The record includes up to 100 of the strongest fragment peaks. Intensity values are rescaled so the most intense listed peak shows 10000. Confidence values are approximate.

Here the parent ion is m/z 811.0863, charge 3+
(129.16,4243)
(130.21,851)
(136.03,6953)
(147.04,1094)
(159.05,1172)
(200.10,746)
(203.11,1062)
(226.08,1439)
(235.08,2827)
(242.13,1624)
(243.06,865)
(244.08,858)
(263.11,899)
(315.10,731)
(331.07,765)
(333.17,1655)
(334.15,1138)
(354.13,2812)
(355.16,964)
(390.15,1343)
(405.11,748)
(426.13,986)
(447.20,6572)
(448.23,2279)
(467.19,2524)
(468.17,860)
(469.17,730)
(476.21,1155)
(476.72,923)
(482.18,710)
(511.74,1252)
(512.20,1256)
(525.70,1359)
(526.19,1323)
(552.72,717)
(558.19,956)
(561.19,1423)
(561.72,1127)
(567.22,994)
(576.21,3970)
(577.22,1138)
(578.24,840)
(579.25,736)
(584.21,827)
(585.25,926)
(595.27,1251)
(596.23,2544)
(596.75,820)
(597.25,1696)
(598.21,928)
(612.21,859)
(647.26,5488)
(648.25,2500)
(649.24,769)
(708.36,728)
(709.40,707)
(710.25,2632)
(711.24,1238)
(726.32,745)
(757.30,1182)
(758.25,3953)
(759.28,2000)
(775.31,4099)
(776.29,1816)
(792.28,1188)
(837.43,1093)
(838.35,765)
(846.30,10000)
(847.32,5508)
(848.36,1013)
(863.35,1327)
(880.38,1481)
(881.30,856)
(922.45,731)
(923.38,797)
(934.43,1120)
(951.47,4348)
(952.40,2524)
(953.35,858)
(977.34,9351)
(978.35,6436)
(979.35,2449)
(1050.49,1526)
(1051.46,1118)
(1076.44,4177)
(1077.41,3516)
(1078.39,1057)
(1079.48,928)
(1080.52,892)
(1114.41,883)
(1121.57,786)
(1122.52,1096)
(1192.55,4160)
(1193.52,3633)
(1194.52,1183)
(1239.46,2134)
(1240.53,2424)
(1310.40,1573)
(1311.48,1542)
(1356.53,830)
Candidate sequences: {"LKPQQIENVAAYVMAQAEGGWK": 0.99}
Mods: none; Formula: C109H171N29O32S; Calculated mass: 2430.2366 Da; Share of listed intensity explained: 63%; Organism: Trichodesmium erythraeum; Observed mass: 2430.237 Da
Fragment annotation:
846.30: y8
977.34: y9
136.03: Imm-Y
447.20: y4
978.35: y9 iso1
847.32: y8 iso1
647.26: y6
951.47: b8
1076.44: y10
1192.55: b11
775.31: y7
576.21: y5
758.25: y7-17
1193.52: b11 iso1
1077.41: y10 iso1
467.19: b4
952.40: b8 iso1
648.25: y6 iso1
448.23: y4 iso1
1239.46: y11
759.28: y7-17 iso1
776.29: y7 iso1
333.17: y2
242.13: b2
1050.49: b9
525.70: b9(2+)
390.15: y3
595.27: b5
757.30: y7-18
159.05: Imm-W
476.21: b8(2+)
577.22: y5 iso1
934.43: b8-17
1051.46: b9 iso1
147.04: y1
837.43: b7
558.19: y5-18
468.17: b4 iso1
596.75: b11(2+)
923.38: a8
1121.57: b10
315.10: y2-18
708.36: b6

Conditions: This sample is of Trichodesmium erythraeum IMS101 origin. Experimental condition: strain: IMS101. Digestion of the proteins employed trypsin. MS/MS acquired on Orbitrap Fusion. Fragments were measured at unit resolution, so match them within 0.5 m/z.